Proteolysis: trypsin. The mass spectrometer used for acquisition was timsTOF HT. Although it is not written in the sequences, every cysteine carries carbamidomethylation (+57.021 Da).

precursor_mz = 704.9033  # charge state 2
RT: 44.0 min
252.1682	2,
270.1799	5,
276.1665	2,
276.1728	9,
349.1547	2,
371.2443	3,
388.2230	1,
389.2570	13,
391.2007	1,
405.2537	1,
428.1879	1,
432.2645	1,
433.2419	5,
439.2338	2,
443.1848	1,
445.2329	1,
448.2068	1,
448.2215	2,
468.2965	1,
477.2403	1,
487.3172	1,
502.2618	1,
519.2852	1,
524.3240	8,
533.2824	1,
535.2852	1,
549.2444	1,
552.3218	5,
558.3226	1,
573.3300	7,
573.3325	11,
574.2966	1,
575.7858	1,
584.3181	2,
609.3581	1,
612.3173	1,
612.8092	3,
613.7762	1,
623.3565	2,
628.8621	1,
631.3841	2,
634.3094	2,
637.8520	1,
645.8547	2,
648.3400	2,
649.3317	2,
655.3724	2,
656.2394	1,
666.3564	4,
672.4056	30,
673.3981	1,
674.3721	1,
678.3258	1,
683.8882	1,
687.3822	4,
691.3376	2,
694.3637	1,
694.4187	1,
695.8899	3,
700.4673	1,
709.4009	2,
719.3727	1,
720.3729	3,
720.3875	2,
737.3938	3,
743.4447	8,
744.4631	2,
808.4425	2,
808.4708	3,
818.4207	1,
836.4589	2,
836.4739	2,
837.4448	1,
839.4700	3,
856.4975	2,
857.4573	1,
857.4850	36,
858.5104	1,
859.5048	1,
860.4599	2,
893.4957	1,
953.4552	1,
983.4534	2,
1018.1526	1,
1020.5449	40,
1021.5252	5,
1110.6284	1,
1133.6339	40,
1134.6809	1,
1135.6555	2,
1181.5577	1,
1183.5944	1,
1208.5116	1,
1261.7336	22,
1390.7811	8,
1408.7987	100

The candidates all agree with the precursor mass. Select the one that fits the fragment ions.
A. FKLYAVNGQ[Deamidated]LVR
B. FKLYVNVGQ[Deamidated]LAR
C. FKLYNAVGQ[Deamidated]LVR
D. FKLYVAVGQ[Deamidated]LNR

C, FKLYNAVGQ[Deamidated]LVR. How many b and y ions match? 12 for A, 7 for B, 14 for C and 8 for D.

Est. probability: 0.95
Fragment annotation: 1408.7987 -> p, 1020.5449 -> y9, 1133.6339 -> y10, 857.4850 -> y8, 672.4056 -> y6, 1261.7336 -> y11, 389.2570 -> b3, 573.3325 -> y5, 276.1728 -> b2, 743.4447 -> y7, 524.3240 -> a4, 552.3218 -> b4, 666.3564 -> b5, 737.3938 -> b6, 720.3729 -> b6-NH3, 808.4708 -> a7, 695.8899 -> p-H2O 2+, 371.2443 -> b3-H2O, 649.3317 -> b5-NH3, 709.4009 -> a6, 648.3400 -> b5-H2O, 836.4739 -> b7, 448.2215 -> internal-YNAV, 349.1547 -> internal-YNA, 655.3724 -> y6-NH3, 502.2618 -> y9-NH3 2+, 391.2007 -> internal-LYN, 405.2537 -> internal-KLY, 535.2852 -> b4-NH3, 893.4957 -> b8